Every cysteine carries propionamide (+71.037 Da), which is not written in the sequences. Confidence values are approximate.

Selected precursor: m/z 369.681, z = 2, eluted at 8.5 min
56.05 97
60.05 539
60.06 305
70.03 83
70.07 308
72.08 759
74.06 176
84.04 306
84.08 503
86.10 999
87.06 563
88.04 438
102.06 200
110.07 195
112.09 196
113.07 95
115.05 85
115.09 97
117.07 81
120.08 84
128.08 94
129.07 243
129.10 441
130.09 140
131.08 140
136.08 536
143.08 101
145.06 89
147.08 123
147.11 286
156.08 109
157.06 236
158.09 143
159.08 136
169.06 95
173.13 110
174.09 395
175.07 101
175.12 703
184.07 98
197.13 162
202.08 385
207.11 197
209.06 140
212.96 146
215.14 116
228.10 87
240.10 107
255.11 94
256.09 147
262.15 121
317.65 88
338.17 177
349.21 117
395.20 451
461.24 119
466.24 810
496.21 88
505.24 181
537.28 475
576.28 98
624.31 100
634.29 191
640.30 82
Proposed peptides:
1) NSAAGYR (99%)
Mods: none | Monoisotopic mass: 737.3457 Da | Bond coverage: 5 of 6 | Protein: Leucyl-cystinyl aminopeptidase (LNPEP, A0A3Q1MG97) | Organism: Bos taurus | Residues whose order the peaks leave open: G5-Y6
Marked peaks: y1 (175.12) | y3 (395.20) | y4 (466.24) | y5 (537.28) | y6 (624.31) | b2 (202.08) | y1-NH3 (158.09) | b2-H2O (184.07) | b3-H2O (255.11) | b3-NH3 (256.09) | a1 (87.06) | a2 (174.09) | Imm-S (60.05) | Imm-R-NH3 (112.09) | Imm-Y (136.08)

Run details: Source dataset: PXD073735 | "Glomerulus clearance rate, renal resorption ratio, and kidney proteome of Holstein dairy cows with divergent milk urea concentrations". The specimen is from Bos taurus. Recorded for this sample: strain: German Holstein; material: kidney cortex and medulla; medium: total mixed ration, 15% crude protein. Protease used: trypsin. Measured on Q Exactive HF.